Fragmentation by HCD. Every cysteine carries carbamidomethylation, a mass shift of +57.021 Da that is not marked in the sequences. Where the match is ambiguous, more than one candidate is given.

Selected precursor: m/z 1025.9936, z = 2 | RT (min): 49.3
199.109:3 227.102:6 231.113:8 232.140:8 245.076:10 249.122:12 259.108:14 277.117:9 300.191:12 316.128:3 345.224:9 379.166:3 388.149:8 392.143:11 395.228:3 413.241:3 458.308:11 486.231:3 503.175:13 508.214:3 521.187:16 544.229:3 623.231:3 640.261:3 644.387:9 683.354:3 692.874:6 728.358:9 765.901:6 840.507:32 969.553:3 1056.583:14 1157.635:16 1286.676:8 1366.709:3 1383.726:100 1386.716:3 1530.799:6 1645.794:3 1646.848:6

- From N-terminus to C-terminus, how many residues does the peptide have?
  17 amino acid residues.

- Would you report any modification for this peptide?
  No modifications to list.

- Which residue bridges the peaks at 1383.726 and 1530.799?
  Gap of 147.073 observed, consistent with residue mass 147.068 for phenylalanine (F).

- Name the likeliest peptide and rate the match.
  EFEDFPETSEPVWILGR - confident

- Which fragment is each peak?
  1383.73 y12, 840.51 y7, 521.19 b4, 1157.64 y10, 1056.58 y9, 259.11 b2-H2O, 503.18 b4-H2O, 249.12 a2, 458.31 y4, 392.14 internal FED, 245.08 internal ED, 345.22 y3, 644.39 y5, 277.12 b2, 1286.68 y11, 388.15 b3-H2O, 232.14 y2, 1530.80 y13, 227.10 internal PE, 765.90 y13²⁺, 969.55 y8, 199.11 internal PE-CO, 1366.71 y12-NH3, 683.35 y12-H2O²⁺

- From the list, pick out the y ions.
  y2, y3, y4, y5, y7, y8, y9, y10, y11, y12 and y13.

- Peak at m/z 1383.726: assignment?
  The identity of the m/z 1383.726 peak is y12: the last 12 residues (PETSEPVWILGR), charge 1+.

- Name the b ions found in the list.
  b2 and b4.